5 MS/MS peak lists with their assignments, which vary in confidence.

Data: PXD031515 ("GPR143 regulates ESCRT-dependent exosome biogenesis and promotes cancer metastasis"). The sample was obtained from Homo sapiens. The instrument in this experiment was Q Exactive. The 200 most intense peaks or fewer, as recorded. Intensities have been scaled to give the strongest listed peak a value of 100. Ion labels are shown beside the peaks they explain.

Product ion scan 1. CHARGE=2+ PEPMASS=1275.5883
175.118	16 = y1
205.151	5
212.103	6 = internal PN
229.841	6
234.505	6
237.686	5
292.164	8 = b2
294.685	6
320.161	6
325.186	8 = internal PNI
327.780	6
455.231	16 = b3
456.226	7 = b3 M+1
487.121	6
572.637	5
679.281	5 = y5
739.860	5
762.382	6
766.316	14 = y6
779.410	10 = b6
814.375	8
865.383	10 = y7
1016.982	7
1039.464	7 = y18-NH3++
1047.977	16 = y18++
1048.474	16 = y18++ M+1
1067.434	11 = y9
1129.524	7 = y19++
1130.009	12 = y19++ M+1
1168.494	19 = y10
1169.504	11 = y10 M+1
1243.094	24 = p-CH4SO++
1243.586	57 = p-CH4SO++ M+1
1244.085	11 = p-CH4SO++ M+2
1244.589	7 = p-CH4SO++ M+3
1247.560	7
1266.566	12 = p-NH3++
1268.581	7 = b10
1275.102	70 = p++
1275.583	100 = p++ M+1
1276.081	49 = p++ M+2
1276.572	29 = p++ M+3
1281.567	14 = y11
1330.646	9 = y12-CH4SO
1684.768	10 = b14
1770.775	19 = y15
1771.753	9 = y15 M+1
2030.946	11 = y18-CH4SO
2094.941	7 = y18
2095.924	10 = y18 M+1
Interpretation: YKYPNISC[+57.0215]ELLTSDVSQM[+15.9949]NDR picked at isotope +1
Estimated probability: 99%
Runners-up: none close

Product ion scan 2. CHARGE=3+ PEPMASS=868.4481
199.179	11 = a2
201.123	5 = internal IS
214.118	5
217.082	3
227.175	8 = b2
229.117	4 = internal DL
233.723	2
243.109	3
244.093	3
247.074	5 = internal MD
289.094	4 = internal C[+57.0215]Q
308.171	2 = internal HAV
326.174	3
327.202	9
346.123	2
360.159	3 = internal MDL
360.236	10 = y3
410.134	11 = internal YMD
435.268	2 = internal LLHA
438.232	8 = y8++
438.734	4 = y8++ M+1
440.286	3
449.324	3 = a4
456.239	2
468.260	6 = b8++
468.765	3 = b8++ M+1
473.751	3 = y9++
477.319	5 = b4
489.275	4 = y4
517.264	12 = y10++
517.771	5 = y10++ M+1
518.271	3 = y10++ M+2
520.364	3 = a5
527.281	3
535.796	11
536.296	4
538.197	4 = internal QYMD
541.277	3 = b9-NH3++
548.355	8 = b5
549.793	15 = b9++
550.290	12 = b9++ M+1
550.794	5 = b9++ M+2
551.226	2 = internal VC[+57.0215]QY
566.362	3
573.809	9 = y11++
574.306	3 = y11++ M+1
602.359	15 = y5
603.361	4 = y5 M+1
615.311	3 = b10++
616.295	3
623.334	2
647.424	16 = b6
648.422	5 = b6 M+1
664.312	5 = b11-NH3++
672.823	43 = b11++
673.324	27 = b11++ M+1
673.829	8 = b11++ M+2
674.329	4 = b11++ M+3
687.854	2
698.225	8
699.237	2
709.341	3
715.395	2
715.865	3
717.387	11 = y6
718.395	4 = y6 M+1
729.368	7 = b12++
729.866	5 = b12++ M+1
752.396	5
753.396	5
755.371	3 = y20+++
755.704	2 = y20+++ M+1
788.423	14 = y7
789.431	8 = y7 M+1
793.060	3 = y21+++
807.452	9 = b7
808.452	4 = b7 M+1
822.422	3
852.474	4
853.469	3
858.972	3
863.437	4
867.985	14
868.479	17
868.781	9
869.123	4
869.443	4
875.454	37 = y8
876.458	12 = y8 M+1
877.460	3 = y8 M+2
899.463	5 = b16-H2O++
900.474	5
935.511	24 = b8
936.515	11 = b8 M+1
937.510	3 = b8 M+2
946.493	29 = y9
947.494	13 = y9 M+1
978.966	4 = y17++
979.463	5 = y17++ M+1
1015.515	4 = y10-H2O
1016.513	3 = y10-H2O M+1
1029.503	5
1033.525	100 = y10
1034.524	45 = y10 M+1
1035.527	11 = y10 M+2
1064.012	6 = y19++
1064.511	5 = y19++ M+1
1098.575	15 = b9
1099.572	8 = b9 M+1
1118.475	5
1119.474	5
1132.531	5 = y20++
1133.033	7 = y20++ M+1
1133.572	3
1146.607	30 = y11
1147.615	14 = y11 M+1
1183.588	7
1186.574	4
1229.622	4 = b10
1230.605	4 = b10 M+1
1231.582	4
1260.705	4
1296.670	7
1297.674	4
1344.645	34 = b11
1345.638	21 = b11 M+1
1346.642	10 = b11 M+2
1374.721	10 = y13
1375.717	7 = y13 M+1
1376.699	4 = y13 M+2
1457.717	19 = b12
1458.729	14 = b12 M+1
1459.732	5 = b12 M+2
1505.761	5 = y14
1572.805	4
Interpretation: LLLHAVC[+57.0215]QYMDLISASADLEGKR
Estimated probability: 99%
Runners-up: none close

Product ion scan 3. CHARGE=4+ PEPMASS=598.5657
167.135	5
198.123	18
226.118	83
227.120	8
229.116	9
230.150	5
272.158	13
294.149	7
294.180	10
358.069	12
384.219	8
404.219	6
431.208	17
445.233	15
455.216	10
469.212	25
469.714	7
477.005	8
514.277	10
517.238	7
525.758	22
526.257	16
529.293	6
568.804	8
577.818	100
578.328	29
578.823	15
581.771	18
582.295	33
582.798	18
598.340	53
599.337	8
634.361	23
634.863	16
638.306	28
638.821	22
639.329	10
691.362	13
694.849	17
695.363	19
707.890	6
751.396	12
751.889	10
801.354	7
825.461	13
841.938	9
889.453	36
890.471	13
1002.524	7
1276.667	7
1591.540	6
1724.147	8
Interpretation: no peptide assigned

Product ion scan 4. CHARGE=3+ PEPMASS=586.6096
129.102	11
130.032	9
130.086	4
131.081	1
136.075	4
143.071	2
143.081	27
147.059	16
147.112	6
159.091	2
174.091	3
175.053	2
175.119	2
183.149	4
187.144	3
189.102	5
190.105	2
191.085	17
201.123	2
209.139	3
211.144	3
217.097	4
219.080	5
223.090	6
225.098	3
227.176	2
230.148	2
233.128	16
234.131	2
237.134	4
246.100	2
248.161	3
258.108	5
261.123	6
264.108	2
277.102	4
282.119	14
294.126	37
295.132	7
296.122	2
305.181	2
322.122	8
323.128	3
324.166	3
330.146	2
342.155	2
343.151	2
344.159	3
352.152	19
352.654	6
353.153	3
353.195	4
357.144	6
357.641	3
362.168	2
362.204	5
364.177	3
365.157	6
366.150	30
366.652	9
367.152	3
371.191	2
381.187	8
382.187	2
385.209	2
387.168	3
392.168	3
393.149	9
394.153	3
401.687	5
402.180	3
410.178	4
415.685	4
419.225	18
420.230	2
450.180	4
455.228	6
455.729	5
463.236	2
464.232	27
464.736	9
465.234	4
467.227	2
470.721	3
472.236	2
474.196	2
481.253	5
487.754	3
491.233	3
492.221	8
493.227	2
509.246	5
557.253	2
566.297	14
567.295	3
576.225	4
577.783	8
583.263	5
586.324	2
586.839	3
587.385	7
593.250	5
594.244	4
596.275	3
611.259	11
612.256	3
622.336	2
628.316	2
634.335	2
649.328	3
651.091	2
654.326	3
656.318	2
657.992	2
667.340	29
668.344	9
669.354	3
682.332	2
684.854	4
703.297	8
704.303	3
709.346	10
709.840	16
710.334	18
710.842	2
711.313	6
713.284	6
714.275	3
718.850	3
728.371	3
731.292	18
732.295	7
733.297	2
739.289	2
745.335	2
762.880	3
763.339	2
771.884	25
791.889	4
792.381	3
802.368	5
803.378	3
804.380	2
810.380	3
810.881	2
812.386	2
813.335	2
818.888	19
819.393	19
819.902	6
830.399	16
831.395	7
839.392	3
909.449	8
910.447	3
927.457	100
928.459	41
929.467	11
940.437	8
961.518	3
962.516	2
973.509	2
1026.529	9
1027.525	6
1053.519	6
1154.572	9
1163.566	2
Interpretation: no reliable match

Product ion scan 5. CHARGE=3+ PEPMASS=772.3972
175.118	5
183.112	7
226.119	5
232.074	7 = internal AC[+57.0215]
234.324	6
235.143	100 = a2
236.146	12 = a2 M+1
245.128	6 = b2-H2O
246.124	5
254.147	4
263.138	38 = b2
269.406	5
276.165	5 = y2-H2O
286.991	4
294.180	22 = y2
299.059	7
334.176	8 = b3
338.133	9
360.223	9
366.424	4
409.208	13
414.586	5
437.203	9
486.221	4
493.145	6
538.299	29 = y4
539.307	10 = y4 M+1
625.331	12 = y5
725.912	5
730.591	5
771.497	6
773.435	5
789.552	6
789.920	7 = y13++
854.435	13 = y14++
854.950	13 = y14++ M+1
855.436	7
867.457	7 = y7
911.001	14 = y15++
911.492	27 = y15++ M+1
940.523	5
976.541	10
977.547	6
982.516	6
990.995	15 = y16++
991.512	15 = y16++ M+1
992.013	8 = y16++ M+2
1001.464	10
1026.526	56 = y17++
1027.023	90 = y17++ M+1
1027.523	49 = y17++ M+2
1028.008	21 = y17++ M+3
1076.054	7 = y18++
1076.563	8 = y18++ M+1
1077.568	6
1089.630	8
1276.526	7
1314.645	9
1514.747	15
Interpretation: YVAC[+57.0215]LEELREALEISPFFK picked at isotope +1
Estimated probability: 99%
Runners-up: none close